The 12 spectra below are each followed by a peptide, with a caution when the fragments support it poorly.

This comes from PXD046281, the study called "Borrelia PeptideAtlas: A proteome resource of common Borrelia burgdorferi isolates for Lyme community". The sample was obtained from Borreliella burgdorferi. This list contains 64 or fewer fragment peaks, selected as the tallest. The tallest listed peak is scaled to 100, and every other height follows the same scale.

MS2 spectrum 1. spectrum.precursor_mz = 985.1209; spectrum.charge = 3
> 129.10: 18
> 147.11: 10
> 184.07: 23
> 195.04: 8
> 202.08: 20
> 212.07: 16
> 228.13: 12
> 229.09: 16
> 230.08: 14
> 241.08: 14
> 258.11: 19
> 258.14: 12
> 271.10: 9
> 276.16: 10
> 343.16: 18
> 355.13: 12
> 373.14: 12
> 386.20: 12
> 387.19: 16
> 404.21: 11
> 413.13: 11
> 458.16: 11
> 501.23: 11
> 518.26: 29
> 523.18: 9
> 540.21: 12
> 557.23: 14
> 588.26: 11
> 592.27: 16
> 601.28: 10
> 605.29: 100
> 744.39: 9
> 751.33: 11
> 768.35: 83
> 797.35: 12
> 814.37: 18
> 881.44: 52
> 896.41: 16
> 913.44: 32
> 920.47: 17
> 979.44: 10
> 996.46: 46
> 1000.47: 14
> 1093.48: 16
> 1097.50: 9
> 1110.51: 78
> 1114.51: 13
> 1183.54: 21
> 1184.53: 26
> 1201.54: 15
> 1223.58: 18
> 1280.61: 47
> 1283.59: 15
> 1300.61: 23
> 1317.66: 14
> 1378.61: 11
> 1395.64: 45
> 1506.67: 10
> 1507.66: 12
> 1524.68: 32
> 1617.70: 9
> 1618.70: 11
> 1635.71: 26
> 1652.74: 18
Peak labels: none
Peptide: unassigned
Neutral mass: 2952.341 Da

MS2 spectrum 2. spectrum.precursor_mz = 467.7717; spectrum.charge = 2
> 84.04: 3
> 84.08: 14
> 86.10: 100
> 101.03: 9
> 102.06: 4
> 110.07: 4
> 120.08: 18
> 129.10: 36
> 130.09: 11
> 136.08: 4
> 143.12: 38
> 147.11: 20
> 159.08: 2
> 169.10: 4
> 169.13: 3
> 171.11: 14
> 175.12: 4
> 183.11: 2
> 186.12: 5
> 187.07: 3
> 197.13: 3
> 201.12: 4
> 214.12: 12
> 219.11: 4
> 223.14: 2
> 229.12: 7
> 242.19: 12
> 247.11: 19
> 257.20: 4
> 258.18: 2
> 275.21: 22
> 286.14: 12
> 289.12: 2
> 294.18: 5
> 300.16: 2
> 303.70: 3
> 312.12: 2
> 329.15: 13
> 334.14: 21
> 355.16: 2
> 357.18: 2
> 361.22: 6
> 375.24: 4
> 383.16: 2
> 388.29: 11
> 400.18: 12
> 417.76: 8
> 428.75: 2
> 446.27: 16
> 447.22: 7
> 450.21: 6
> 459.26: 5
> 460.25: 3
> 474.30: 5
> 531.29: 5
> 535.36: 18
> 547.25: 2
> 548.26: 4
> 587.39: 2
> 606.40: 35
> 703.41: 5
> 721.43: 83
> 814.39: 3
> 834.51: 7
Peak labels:
- immonium K-NH3, 84.08
- immonium L/I, 86.10
- immonium F, 120.08
- y_1-H2O, 129.10
- y_1-NH3, 130.09
- y_1, 147.11
- int(DA-CO), 159.08
- int(DA), 187.07
- int(LD-CO), 201.12
- int(AF), 219.11
- int(LD), 229.12
- int(LK), 242.19
- y_2-H2O, 257.20
- y_2-NH3, 258.18
- y_2, 275.21
- a_3, 300.16
- y_5²⁺, 303.70
- int(DAF), 334.14
- y_6²⁺, 361.22
- y_3, 388.29
- y_7²⁺, 417.76
- int(LDAF), 447.22
- y_4, 535.36
- y_5, 606.40
- y_6-H2O, 703.41
- y_6, 721.43
- y_7, 834.51
Peptide: (+42.01)-GLDAFLKK via the M+1 peak (0.90)
Monoisotopic mass: 932.5331 Da
Neutral mass: 933.529 Da (M+1 peak)
Residues whose order the peaks leave open: none

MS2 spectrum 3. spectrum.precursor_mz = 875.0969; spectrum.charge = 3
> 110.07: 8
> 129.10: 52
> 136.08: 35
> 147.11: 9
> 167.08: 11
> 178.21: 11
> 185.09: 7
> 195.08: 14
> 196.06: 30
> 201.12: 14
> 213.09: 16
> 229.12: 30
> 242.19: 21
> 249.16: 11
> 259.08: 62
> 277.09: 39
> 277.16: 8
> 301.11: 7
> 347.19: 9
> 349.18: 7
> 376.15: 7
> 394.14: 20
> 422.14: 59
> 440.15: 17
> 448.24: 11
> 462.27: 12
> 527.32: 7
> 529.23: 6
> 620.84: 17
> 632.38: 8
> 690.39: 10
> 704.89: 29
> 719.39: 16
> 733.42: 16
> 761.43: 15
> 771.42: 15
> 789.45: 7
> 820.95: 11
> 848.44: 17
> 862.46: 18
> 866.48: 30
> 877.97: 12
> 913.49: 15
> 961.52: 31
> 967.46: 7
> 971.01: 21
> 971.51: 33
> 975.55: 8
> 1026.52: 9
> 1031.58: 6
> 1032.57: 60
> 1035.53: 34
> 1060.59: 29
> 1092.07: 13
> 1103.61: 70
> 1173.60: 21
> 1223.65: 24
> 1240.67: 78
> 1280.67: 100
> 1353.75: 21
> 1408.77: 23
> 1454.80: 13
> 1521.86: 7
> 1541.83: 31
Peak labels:
- immonium H, 110.07
- immonium Y, 136.08
- int(IS), 201.12
- b_2-CH4SO, 213.09
- int(YL-CO), 249.16
- b_2-H2O, 259.08
- b_2, 277.09
- int(YL), 277.16
- int(DAN), 301.11
- y_3, 349.18
- b_3-CH4SO, 376.15
- b_3-H2O, 422.14
- b_3, 440.15
- y_4, 462.27
- y_12²⁺, 620.84
- y_6, 632.38
- y_14-NH3²⁺, 719.39
- y_7, 733.42
- y_15²⁺, 771.42
- y_16²⁺, 820.95
- y_8, 862.46
- y_17²⁺, 877.97
- y_18²⁺, 913.49
- y_19²⁺, 971.01
- y_19²⁺ isotope, 971.51
- y_9, 975.55
- y_20-H2O²⁺, 1026.52
- y_10, 1032.57
- y_20²⁺, 1035.53
- y_21²⁺, 1092.07
- y_11, 1103.61
- y_22²⁺, 1173.60
- y_12, 1240.67
- y_13, 1353.75
- y_14, 1454.80
- y_15, 1541.83
Peptide: EM(+15.99)YLEDANVSTIHAGLETGIISSR via the M+1 peak (0.99)
Monoisotopic mass: 2621.2643 Da
Neutral mass: 2622.269 Da (M+1 peak)
Residues whose order the peaks leave open: E1-M2, G19-I20, S22-R24

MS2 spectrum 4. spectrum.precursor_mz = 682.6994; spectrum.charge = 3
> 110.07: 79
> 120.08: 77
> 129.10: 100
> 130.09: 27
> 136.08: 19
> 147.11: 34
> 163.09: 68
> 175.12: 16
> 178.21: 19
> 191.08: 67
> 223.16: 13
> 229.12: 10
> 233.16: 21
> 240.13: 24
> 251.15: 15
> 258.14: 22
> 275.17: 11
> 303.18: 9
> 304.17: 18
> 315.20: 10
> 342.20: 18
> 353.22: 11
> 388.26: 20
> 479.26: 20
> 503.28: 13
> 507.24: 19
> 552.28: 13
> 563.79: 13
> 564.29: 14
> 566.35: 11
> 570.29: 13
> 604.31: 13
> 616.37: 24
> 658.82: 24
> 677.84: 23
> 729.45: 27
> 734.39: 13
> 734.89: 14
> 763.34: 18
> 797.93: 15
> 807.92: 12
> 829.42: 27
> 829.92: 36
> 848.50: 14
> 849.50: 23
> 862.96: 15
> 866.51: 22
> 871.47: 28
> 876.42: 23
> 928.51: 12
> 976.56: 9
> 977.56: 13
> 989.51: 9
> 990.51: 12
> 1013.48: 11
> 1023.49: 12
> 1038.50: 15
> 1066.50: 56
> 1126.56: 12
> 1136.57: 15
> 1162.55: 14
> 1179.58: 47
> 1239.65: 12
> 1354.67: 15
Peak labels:
- immonium H, 110.07
- immonium F, 120.08
- y_1-H2O, 129.10
- y_1-NH3, 130.09
- y_1, 147.11
- int(IH-CO), 223.16
- int(LD), 229.12
- int(IH), 251.15
- y_2-NH3, 258.14
- y_2, 275.17
- int(ILD), 342.20
- y_3, 388.26
- int(HILD), 479.26
- y_4, 503.28
- y_5, 616.37
- b_10²⁺, 658.82
- y_6, 729.45
- b_13²⁺, 829.42
- b_13²⁺ isotope, 829.92
- y_7-H2O, 848.50
- y_7-H2O isotope, 849.50
- y_14-H2O²⁺, 862.96
- y_7, 866.51
- y_15²⁺, 928.51
- a_8, 1038.50
- b_8, 1066.50
- b_9-NH3, 1162.55
- b_9, 1179.58
Peptide: (+42.01)-FIFSERN(+0.98)EIHILDLQK via the M+1 peak (0.98)
Monoisotopic mass: 2044.0629 Da
Neutral mass: 2045.076 Da (M+1 peak)
Residues whose order the peaks leave open: I2-E8

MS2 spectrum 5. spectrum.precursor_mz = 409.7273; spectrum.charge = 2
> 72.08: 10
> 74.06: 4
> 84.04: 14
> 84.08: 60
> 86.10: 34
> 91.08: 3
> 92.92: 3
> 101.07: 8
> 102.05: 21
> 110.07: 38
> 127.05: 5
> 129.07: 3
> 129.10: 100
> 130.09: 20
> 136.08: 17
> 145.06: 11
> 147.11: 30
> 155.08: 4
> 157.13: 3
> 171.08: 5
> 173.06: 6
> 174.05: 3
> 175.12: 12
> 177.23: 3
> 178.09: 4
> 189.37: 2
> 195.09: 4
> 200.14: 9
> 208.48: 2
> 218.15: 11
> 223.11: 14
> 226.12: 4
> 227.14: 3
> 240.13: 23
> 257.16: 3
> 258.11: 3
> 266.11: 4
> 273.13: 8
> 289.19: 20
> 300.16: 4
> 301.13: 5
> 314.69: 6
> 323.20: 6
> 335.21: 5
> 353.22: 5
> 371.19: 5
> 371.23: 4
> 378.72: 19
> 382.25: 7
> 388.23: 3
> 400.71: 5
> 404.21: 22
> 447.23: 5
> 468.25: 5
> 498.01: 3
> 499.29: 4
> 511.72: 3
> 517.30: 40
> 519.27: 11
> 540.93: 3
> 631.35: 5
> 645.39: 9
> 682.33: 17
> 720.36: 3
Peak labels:
- immonium E-H2O, 84.04
- immonium K-NH3, 84.08
- immonium L/I, 86.10
- immonium E, 102.05
- y_1-H2O, 129.10
- y_1-NH3, 130.09
- y_1, 147.11
- y_2-H2O, 200.14
- y_2, 218.15
- int(DAA), 258.11
- y_3, 289.19
- b_2, 300.16
- y_6-NH3²⁺, 314.69
- y_6²⁺, 323.20
- int(IDAA), 371.19
- y_4, 404.21
- y_5-H2O, 499.29
- y_5, 517.30
- y_6, 645.39
Peptide: (+42.01)-EKIDAAK via the M+2 peak (0.90)
Monoisotopic mass: 815.4389 Da
Neutral mass: 817.440 Da (M+2 peak)
Residues whose order the peaks leave open: none

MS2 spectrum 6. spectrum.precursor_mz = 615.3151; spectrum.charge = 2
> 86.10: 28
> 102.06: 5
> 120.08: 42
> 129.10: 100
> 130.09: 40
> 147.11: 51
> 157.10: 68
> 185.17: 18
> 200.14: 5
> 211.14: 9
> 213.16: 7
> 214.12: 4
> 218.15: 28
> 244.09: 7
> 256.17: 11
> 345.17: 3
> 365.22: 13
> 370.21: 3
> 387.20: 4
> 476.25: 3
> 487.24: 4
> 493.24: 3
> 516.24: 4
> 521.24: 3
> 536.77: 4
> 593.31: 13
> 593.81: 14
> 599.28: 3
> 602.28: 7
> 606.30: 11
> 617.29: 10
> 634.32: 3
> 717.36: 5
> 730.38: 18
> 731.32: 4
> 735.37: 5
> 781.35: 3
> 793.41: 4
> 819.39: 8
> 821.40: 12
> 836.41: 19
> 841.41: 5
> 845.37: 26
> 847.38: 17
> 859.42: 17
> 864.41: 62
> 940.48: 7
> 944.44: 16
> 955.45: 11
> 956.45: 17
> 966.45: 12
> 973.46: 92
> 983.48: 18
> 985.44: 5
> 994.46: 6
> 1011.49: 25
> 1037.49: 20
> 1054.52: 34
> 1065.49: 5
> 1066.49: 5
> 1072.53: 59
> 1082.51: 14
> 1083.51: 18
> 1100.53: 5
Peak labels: none
Peptide: no reliable match
Neutral mass: 1228.616 Da

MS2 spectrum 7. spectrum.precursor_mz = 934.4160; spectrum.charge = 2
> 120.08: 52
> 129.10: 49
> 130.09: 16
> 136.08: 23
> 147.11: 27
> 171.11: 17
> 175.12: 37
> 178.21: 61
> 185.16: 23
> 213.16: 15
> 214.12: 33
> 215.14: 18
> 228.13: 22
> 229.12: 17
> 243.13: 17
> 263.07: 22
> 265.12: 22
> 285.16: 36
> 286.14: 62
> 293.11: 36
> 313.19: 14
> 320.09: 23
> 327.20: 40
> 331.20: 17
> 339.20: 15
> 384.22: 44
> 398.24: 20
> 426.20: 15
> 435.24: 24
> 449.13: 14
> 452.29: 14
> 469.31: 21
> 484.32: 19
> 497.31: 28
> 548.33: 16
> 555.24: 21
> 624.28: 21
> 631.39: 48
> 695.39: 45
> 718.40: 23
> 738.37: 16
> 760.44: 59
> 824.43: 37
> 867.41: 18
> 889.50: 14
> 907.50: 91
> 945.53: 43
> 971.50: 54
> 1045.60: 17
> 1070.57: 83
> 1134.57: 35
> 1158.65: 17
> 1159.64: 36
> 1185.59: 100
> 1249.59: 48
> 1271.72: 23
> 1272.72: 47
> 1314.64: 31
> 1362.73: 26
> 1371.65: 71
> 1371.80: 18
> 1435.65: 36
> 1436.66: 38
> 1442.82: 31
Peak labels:
- immonium F, 120.08
- immonium Y, 136.08
- b_2, 171.11
- y_1, 175.12
- b_3, 286.14
- int(GDM(+15.99)), 320.09
- b_5-CH4SO, 426.20
- y_3, 435.24
- int(DM(+15.99)GE), 449.13
- y_4-CH4SO, 484.32
- y_4, 548.33
- b_6-CH4SO, 555.24
- y_5-CH4SO, 631.39
- y_5, 695.39
- y_6-CH4SO, 760.44
- y_6, 824.43
- y_7-CH4SO, 907.50
- y_7, 971.50
- y_8-CH4SO, 1070.57
- y_8, 1134.57
- y_9-CH4SO, 1185.59
- y_9, 1249.59
- y_10-CH4SO, 1314.64
- y_11-CH4SO, 1371.65
- y_11, 1435.65
- y_11 isotope, 1436.66
Peptide: LGDM(+15.99)GEDYFEFLM(+15.99)LR (0.99)
Monoisotopic mass: 1866.8168 Da
Neutral mass: 1866.817 Da
Residues whose order the peaks leave open: L1-G2, G5-E6, M13-L14

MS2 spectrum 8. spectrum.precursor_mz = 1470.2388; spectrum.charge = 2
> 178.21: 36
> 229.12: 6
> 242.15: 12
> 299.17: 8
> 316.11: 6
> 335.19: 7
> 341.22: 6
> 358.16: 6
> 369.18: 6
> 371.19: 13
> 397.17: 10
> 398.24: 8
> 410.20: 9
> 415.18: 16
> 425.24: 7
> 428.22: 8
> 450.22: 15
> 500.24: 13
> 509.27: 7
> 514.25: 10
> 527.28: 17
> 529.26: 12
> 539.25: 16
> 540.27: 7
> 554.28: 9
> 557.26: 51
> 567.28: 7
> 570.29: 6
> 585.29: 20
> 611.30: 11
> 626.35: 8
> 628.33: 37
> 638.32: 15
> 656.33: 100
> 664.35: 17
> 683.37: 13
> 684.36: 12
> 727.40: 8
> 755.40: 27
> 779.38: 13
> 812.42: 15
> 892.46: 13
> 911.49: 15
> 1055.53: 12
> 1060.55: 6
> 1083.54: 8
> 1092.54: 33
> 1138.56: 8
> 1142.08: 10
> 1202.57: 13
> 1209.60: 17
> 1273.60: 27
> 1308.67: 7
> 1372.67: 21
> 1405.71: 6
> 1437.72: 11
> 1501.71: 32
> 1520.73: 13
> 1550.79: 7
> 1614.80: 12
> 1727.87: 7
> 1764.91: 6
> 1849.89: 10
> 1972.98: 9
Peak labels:
- int(VE), 229.12
- b_3, 242.15
- int(EEG), 316.11
- y_3, 335.19
- int(VEE), 358.16
- b_4, 371.19
- int(VEEG), 415.18
- y_4, 450.22
- b_5, 500.24
- a_6, 529.26
- b_6-H2O, 539.25
- b_6, 557.26
- a_7, 628.33
- b_7-H2O, 638.32
- b_7, 656.33
- y_6, 664.35
- a_8, 727.40
- b_8, 755.40
- y_7, 779.38
- y_8, 892.46
- y_9, 1055.53
- y_21-CH4SO²⁺, 1060.55
- y_21-H2O²⁺, 1083.54
- y_21²⁺, 1092.54
- y_10-CH4SO, 1138.56
- y_22²⁺, 1142.08
- y_10, 1202.57
- y_11-CH4SO, 1209.60
- y_11, 1273.60
- y_12-CH4SO, 1308.67
- y_12, 1372.67
- y_13-CH4SO, 1437.72
- y_13, 1501.71
- y_14-CH4SO, 1550.79
- y_14, 1614.80
- y_15, 1727.87
- y_16-CH4SO, 1764.91
- y_18, 1972.98
Peptide: AAVEEGVVPGGGSTLIEVAM(+15.99)YLDTIDTSK via the M+1 peak (0.99)
Monoisotopic mass: 2937.4529 Da
Neutral mass: 2938.463 Da (M+1 peak)
Residues whose order the peaks leave open: A1-V3, P9-G11, G12-T14, T24-I25, T27-K29

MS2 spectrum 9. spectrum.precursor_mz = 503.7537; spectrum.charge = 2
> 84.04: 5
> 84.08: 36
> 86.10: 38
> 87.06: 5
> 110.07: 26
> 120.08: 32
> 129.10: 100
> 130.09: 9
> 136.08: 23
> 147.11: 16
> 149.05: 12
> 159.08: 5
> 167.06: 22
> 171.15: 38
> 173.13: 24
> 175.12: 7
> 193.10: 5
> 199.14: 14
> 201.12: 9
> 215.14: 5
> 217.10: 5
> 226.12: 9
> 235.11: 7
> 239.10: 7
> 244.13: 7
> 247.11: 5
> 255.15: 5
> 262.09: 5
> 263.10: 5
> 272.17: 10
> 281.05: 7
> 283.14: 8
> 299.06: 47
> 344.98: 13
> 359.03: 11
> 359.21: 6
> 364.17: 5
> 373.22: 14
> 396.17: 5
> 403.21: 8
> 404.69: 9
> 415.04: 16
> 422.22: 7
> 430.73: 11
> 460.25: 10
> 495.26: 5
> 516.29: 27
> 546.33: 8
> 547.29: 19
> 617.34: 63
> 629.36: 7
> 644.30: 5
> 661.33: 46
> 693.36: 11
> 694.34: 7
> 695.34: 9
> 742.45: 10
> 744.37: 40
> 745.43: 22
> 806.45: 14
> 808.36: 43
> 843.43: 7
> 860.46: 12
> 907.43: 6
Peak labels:
- immonium N, 87.06
- a_2, 171.15
- y_1, 175.12
- b_2, 199.14
- y_2-NH3, 255.15
- y_2, 272.17
- y_3, 359.21
- y_7-NH3²⁺, 396.17
- y_7²⁺, 404.69
- y_4, 460.25
- y_5, 547.29
- y_6-NH3, 644.30
- y_6, 661.33
- y_7-CH4SO, 744.37
- y_7, 808.36
- y_8-CH4SO, 843.43
- y_8, 907.43
Peptide: VVM(+15.99)NSTSPR (0.99)
Monoisotopic mass: 1005.4913 Da
Neutral mass: 1005.493 Da
Residues whose order the peaks leave open: none

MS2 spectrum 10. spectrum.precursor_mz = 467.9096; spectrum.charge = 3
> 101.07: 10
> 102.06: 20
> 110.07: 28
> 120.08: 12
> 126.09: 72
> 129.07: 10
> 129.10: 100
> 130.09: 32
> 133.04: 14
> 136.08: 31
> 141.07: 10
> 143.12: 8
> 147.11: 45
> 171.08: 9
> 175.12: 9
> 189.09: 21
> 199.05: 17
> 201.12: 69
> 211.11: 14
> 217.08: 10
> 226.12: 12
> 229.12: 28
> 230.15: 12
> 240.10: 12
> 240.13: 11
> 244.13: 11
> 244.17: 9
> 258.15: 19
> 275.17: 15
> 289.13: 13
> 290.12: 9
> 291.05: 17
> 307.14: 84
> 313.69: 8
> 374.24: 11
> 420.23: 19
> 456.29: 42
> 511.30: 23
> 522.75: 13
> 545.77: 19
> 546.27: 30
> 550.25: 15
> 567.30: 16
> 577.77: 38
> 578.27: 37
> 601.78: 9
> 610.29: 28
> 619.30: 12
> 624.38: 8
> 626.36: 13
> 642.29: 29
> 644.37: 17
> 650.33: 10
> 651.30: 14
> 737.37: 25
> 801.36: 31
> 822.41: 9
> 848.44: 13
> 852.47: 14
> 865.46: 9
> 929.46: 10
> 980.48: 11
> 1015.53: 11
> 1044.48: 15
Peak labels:
- immonium Q, 101.07
- immonium E, 102.06
- immonium H, 110.07
- y_1-H2O, 129.10
- y_1-NH3, 130.09
- immonium Y, 136.08
- a_1, 143.12
- y_1, 147.11
- a_2, 230.15
- b_2-H2O, 240.13
- b_2, 258.15
- y_2, 275.17
- y_3, 374.24
- y_4, 511.30
- b_4, 550.25
- b_10-H2O²⁺, 619.30
- y_5, 624.38
- y_7, 852.47
- y_8, 1015.53
Peptide: (+42.01)-KSEYNNLHVQK (0.99)
Monoisotopic mass: 1400.7048 Da
Neutral mass: 1400.707 Da
Residues whose order the peaks leave open: K1-S2

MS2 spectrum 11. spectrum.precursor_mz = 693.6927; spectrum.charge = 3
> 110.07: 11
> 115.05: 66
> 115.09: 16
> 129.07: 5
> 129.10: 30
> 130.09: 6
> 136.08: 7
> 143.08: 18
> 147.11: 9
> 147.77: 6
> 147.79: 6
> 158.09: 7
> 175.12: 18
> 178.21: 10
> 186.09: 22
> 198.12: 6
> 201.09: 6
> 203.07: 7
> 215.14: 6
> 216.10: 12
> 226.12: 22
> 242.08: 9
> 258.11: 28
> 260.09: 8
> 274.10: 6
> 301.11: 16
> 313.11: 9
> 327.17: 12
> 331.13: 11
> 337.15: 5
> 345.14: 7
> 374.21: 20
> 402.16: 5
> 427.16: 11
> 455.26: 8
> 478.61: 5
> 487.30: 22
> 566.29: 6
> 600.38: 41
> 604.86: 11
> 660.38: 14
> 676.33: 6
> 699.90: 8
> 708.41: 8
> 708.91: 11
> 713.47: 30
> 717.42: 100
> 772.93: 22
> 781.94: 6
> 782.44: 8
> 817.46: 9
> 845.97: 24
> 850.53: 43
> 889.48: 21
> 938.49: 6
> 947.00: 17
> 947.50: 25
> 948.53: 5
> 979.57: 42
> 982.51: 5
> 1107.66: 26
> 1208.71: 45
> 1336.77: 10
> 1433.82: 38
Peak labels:
- immonium H, 110.07
- int(GA), 129.07
- y_1-NH3, 158.09
- y_1, 175.12
- int(PQ-CO), 198.12
- int(AE), 201.09
- int(DS), 203.07
- int(SGA), 216.10
- int(PQ), 226.12
- int(DSG-H2O), 242.08
- int(GAE), 258.11
- int(DSG), 260.09
- int(ADS), 274.10
- int(PQT), 327.17
- int(ADSG), 331.13
- int(SGAE), 345.14
- y_3, 374.21
- int(PQTK), 455.26
- y_4, 487.30
- y_5, 600.38
- y_10²⁺, 604.86
- y_11-NH3²⁺, 660.38
- y_12-H2O²⁺, 708.41
- y_12-NH3²⁺, 708.91
- y_6, 713.47
- y_12²⁺, 717.42
- y_13-H2O²⁺, 772.93
- y_13²⁺, 781.94
- y_13²⁺ isotope, 782.44
- y_14²⁺, 817.46
- y_15²⁺, 845.97
- y_7, 850.53
- y_16²⁺, 889.48
- y_17-NH3²⁺, 938.49
- y_17²⁺, 947.00
- y_17²⁺ isotope, 947.50
- y_8, 979.57
- y_18²⁺, 982.51
- y_9, 1107.66
- y_10, 1208.71
- y_11, 1336.77
- y_12, 1433.82
Peptide: (+42.01)-AADSGAEPQTKEHLLLAQR via the M+2 peak (0.90)
Monoisotopic mass: 2076.0600 Da
Neutral mass: 2078.056 Da (M+2 peak)
Residues whose order the peaks leave open: A17-Q18

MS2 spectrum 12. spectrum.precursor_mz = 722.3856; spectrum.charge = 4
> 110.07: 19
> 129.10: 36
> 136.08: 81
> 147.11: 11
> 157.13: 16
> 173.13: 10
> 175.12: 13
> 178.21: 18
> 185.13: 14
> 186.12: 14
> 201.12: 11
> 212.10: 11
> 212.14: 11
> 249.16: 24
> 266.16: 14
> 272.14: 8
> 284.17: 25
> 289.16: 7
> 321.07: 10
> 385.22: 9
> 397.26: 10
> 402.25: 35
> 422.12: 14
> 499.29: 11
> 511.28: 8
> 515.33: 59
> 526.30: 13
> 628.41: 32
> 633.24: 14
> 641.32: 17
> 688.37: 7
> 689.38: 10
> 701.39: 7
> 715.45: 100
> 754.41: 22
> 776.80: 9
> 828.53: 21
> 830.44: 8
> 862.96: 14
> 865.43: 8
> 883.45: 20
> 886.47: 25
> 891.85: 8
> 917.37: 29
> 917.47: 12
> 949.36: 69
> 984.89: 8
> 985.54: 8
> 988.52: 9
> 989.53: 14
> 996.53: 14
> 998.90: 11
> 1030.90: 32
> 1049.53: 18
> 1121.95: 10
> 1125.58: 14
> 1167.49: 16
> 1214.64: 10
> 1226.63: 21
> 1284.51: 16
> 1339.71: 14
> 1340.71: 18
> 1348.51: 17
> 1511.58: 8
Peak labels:
- immonium H, 110.07
- y_1-H2O, 129.10
- immonium Y, 136.08
- y_1, 147.11
- a_2, 157.13
- b_2, 185.13
- y_2-H2O, 266.16
- y_2, 284.17
- y_3, 397.26
- y_4, 526.30
- y_5, 641.32
- y_6, 754.41
- y_15²⁺, 862.96
- y_7, 883.45
- b_8, 886.47
- b_9-CH4SO, 985.54
- y_8, 996.53
- b_9, 1049.53
- y_9, 1125.58
- y_10, 1226.63
- y_11, 1339.71
- y_11 isotope, 1340.71
Peptide: IAM(+15.99)KPLSEYLAEGKITELELDEIHK (0.99)
Monoisotopic mass: 2885.5096 Da
Neutral mass: 2885.513 Da
Residues whose order the peaks leave open: I1-A2, M3-E8, A11-K14